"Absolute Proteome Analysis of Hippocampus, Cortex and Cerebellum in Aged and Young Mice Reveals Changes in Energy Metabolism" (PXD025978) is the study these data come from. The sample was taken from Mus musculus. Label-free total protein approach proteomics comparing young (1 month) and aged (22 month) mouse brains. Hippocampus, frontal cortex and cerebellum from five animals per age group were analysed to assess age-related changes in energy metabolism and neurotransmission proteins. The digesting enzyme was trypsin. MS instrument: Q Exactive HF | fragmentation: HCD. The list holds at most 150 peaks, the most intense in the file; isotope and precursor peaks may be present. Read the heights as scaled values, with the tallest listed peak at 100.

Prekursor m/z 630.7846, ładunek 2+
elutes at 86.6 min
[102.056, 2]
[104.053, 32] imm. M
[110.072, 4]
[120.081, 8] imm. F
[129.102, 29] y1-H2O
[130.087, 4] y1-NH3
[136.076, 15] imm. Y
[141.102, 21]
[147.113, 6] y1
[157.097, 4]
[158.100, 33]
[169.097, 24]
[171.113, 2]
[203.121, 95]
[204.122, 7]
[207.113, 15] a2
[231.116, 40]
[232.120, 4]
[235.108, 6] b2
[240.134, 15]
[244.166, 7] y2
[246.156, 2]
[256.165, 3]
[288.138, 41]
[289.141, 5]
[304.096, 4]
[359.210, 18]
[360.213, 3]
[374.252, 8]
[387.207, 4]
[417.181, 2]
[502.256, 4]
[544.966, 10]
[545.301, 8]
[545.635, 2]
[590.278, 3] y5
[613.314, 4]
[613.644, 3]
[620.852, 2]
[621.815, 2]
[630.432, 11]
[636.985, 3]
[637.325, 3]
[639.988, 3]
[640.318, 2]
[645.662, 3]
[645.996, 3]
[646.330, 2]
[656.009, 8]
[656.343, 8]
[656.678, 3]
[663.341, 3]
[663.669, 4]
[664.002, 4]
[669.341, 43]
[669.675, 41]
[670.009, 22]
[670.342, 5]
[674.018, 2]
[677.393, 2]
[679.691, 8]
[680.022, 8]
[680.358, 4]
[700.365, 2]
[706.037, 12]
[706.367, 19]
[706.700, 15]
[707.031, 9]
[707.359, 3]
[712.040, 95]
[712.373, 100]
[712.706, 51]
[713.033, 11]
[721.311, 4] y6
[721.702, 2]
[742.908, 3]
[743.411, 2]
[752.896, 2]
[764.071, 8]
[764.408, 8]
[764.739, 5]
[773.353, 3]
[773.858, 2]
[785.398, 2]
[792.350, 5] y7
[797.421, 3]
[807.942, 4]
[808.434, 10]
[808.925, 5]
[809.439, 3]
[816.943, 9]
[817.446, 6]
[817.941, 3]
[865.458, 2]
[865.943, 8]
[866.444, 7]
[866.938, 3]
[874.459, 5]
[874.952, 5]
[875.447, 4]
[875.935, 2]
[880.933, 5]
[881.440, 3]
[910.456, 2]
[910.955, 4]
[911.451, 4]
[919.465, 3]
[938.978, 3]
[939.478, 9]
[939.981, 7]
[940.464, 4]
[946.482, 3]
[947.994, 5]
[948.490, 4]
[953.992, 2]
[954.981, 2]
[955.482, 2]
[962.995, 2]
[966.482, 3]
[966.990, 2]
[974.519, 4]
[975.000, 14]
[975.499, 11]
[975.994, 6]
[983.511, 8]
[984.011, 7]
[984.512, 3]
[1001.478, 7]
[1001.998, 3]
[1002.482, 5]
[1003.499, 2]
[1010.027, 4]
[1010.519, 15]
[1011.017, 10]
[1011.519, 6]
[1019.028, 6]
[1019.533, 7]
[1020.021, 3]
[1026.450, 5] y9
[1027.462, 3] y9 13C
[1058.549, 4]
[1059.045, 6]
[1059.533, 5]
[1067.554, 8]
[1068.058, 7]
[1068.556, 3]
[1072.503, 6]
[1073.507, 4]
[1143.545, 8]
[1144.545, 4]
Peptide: AYSFAMGCWPK (90%)
Mods: none | Theoretical neutral mass: 1259.5467 Da | Precursor error: +6.3 ppm | Matched intensity: 10% | Backbone bonds with an ion: 6 of 10 | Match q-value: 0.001 | Source protein: ERI1 exoribonuclease 3 (Eri3, Q8C460) | Location: 278-288 | Precursor neutral mass: 1259.555 Da